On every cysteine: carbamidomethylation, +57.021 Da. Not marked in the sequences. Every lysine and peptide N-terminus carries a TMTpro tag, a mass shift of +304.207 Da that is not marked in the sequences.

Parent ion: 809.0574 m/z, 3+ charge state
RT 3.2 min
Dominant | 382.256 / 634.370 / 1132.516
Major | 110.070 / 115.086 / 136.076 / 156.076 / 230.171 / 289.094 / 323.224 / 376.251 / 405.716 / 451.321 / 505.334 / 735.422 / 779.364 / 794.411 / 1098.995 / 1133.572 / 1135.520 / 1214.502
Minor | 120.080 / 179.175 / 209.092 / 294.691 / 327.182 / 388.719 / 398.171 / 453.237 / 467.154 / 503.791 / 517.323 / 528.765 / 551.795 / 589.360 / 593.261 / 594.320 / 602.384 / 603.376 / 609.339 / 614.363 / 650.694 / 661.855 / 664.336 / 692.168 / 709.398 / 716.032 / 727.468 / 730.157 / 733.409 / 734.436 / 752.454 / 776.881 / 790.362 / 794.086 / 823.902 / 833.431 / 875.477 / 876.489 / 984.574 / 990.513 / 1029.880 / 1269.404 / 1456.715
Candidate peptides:
- ACGADSYEMEEDGVRK, probable, 90%
Formula: C88[13C]14H163N23[15N]4O36S2 | Precursor mass error: -1.8 ppm | Intensity explained: 16% | Observed mass: 2424.150 Da | Order taken from the database: C2-A4, S6-D12, G13-R15
Peak labels:
- y_1, 451.321
- y_4++, 382.256
- y_11++, 823.902
- b_1, 376.251
- b_4, 664.336
- b_5, 779.364
- Imm-Y, 136.076

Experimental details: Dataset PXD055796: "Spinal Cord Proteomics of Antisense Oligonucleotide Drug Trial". Organism of origin: Homo sapiens. Conditions of this sample: run type: fraction series; material: spinal cord tissue; extract: high-pH reversed-phase peptide fraction; fraction: 43. The protease here was trypsin. The peptide ions were fragmented by HCD; the mass spectrometer was Orbitrap Astral.